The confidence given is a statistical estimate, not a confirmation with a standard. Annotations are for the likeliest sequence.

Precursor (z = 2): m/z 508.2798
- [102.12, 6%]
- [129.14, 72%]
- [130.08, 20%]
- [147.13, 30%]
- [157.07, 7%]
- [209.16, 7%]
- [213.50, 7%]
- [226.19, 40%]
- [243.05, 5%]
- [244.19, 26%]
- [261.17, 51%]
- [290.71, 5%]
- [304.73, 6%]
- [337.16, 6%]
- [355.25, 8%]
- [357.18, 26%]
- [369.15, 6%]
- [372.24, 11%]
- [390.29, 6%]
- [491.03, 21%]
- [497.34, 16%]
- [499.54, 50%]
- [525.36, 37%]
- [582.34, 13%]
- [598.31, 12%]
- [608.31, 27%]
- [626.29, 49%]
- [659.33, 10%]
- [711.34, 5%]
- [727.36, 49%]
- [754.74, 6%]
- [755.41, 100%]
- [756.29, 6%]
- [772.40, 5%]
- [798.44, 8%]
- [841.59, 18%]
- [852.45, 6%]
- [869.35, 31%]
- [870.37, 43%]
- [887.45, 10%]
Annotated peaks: 147.13 y1 +K, 261.17 y2 +N, 390.29 y3 +E, 659.33 y6 +PAT, 357.18 b3 +RLS, 525.36 b5 +PA, 626.29 b6 +T, 755.41 b7 +E, 869.35 b8 +N, 243.05 y2-H2O, 244.19 y2-NH3, 372.24 y3-H2O, 608.31 b6-H2O, 852.45 b8-NH3, 129.14 a1, 497.34 a5, 598.31 a6, 499.54 parent-H2O++, 756.29 b7 13C
Leading candidate: RLSPATENK
Match probability: 99%
Mods: none; Elemental formula: C42H74N14O15; Bonds covered: 5 of 8; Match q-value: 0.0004; Order taken from the database: R1-S3, P4-A5

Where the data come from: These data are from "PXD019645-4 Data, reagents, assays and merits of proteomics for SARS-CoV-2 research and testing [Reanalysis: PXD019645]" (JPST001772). The proteins underwent trypsin digestion. MS instrument: Orbitrap Fusion Lumos. Fragment tolerance: 0.5 m/z.